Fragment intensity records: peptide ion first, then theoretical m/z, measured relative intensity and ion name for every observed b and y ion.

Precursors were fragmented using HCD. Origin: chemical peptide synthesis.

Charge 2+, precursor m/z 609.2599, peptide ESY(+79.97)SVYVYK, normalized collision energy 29
(147.113 3000) y1
(217.082 300) b2
(310.176 10000) y2
(409.245 4900) y3
(544.739 1700) y8²⁺
(572.308 7798) y4
(671.376 2200) y5
(758.408 3601) y6
(1001.438 2600) y7
(1088.470 700) y8

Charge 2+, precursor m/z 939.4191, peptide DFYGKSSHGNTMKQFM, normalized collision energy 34
(150.058 5576) y1
(263.103 10000) b2
(297.127 2886) y2
(425.185 1538) y3
(426.166 2307) b3
(483.187 3269) b4
(547.239 1923) b10²⁺
(553.280 4807) y4
(597.762 3076) b11²⁺
(684.321 769) y5
(698.314 3076) b6
(726.840 1346) y13²⁺
(727.330 3655) b13²⁺
(785.346 1923) b7
(791.359 9229) b14²⁺
(808.371 2307) y14²⁺
(864.894 3269) b15²⁺
(881.906 961) y15²⁺
(899.411 769) y7
(922.405 3655) b8
(956.433 1154) y8
(979.427 1346) b9
(1093.492 3655) y9
(1180.524 769) y10
(1194.517 961) b11
(1267.556 2115) y11
(1325.558 1923) b12
(1452.672 961) y13
(1453.653 1538) b13

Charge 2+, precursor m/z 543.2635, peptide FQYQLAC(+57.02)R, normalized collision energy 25
(175.119 400) y1
(276.134 7998) b2
(335.150 800) y2
(405.700 600) y6²⁺
(406.187 2200) y3
(439.198 800) b3
(469.729 600) y7²⁺
(519.271 2300) y4
(567.256 300) b4
(647.329 2600) y5
(680.340 200) b5
(810.393 10000) y6
(938.451 200) y7

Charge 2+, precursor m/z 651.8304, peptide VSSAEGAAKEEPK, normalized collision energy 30
(147.113 500) y1
(187.108 2200) b2
(244.166 8398) y2
(274.140 700) b3
(345.177 700) b4
(373.208 700) y3
(415.224 700) y8²⁺
(474.219 1000) b5
(479.746 1100) y9²⁺
(502.251 1100) y4
(515.264 2400) y10²⁺
(530.251 200) b11²⁺
(531.241 200) b6
(558.780 8198) y11²⁺
(578.778 200) b12²⁺
(602.296 10000) y12²⁺
(630.346 1500) y5
(673.315 300) b8
(701.383 2000) y6
(772.420 1400) y7
(829.441 7402) y8
(930.453 800) b10
(958.484 4299) y9
(1029.521 1899) y10
(1059.495 4399) b11
(1116.553 2900) y11
(1203.585 1000) y12

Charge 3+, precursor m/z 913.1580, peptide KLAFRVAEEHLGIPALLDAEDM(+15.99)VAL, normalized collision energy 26
(132.102 1071) y1
(203.139 2142) y2
(564.270 714) y5
(591.325 1071) b10²⁺
(647.867 1786) b11²⁺
(676.378 1786) b12²⁺
(732.920 10000) b13²⁺
(781.446 2500) b14²⁺
(816.965 1786) b15²⁺
(847.445 1428) y16²⁺
(873.507 4644) b16²⁺
(930.049 5356) b17²⁺
(987.562 4644) b18²⁺
(1023.081 2856) b19²⁺
(1087.602 3572) b20²⁺
(1145.115 4644) b21²⁺
(1218.633 6787) b22²⁺
(1268.167 1071) b23²⁺
(1305.186 714) y24²⁺

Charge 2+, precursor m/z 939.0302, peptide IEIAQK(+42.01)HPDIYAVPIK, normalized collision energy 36
(147.113 5098) y1
(243.134 6602) b2
(260.197 3000) y2
(356.218 2300) b3
(357.250 10000) y3
(427.255 1200) b4
(456.318 900) y4
(555.314 500) b5
(594.325 500) b10²⁺
(661.877 400) y11²⁺
(725.419 1600) b6
(862.478 2900) b7
(1015.582 1400) y9
(1074.558 2100) b9
(1152.641 500) y10
(1187.642 1000) b10
(1350.705 1400) b11
(1421.742 2400) b12
(1520.811 900) b13

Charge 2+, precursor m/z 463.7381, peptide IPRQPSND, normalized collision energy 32
(134.045 700) y1
(248.088 1000) y2
(248.156 200) b4²⁺
(335.120 200) y3
(340.198 300) b6²⁺
(367.245 800) b3
(407.196 2100) y7²⁺
(432.173 700) y4
(495.304 1600) b4
(679.389 1300) b6
(716.332 1899) y6
(793.432 400) b7
(813.385 10000) y7

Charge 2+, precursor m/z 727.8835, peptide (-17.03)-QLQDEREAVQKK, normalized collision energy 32
(147.113 5400) y1
(225.123 600) b2
(275.208 6802) y2
(353.182 1700) b3
(377.180 200) b6²⁺
(403.266 2000) y3
(429.761 700) y7²⁺
(441.701 500) b7²⁺
(468.209 1000) b4
(477.220 400) b8²⁺
(494.283 7300) y8²⁺
(502.335 900) y4
(526.754 100) b9²⁺
(551.796 600) y9²⁺
(573.372 900) y5
(597.251 300) b5
(615.826 400) y10²⁺
(654.831 200) b11²⁺
(702.414 400) y6
(753.353 900) b6
(858.516 400) y7
(882.395 1899) b7
(953.432 4900) b8
(987.558 200) y8
(1052.501 10000) b9
(1102.585 500) y9
(1180.559 9502) b10
(1308.654 3701) b11

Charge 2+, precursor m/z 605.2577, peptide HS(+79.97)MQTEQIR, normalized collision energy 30
(175.119 3501) y1
(288.203 800) y2
(305.065 4700) b2
(416.262 2200) y3
(545.304 1899) y4
(564.164 1300) b4
(646.352 4399) y5
(774.410 5098) y6
(794.254 800) b6
(905.451 10000) y7
(922.312 800) b7
(1035.396 600) b8
(1072.449 6001) y8

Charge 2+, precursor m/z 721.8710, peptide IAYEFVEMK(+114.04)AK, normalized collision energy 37
(147.113 2000) y1
(185.128 8398) b2
(218.150 2000) y2
(348.192 2200) b3
(460.288 8799) y3
(477.234 1000) b4
(591.328 8799) y4
(720.371 9199) y5
(819.439 8198) y6
(966.508 10000) y7
(1095.550 4199) y8
(1258.614 1801) y9
(1329.651 900) y10

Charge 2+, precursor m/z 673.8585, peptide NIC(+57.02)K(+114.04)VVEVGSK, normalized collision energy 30
(147.113 1600) y1
(228.134 2900) b2
(234.145 1000) y2
(291.166 4800) y3
(388.165 1400) b3
(390.235 3301) y4
(480.280 300) y8²⁺
(519.277 3701) y5
(560.295 10000) y9²⁺
(616.837 8101) y10²⁺
(618.346 5298) y6
(630.303 600) b4
(717.414 6401) y7
(729.371 600) b5
(828.440 800) b6
(957.482 600) b7
(959.552 4399) y8
(1056.551 800) b8
(1119.583 8901) y9

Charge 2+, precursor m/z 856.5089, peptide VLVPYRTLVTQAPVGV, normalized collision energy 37
(118.086 200) y1
(175.108 900) y2
(213.160 10000) b2
(274.176 1500) y3
(312.228 900) b3
(371.229 7998) y4
(442.266 1700) y5
(671.398 100) b12²⁺
(728.445 400) b6
(829.493 500) b7
(942.577 800) b8
(1041.646 1100) b9
(1142.693 700) b10
(1270.752 2100) b11
(1341.789 2300) b12
(1400.790 2100) y13
(1499.858 200) y14